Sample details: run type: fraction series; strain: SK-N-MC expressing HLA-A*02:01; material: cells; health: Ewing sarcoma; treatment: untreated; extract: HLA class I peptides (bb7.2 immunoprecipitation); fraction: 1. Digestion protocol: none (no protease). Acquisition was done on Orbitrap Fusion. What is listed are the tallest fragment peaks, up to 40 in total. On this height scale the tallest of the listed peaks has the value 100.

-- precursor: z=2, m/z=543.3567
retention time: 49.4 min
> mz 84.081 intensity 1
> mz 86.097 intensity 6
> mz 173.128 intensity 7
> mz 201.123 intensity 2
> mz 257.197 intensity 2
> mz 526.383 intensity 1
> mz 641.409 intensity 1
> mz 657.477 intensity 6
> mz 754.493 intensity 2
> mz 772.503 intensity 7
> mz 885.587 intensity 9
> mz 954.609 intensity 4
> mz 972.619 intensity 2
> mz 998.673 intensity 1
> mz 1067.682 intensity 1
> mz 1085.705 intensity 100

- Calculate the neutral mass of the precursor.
  Evaluating 2 × (m/z − 1.00728) gives 1084.699 Da.

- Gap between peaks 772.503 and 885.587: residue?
  Subtraction gives 113.084, which matches the residue mass of leucine or isoleucine (L/I) (113.084).

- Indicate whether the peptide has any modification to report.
  No modification to report.

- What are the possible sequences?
  SLIDKRIKL - 99%

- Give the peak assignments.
  * 84.081 = imm. K-NH3
* 86.097 = imm. L/I
* 173.128 = a(2)
* 201.123 = b(2)
* 526.383 = KRIK internal
* 657.477 = y(5)
* 754.493 = y(6)-H2O
* 772.503 = y(6)
* 885.587 = y(7)
* 954.609 = b(8)
* 998.673 = y(8)
* 1085.705 = precursor

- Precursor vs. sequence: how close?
  Calculation gives m/z 543.3557, hence an error of +1.9 ppm.

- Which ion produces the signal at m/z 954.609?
  The signal at m/z 954.609 corresponds to b(8), namely the first 8 residues (SLIDKRIK), charge 1+.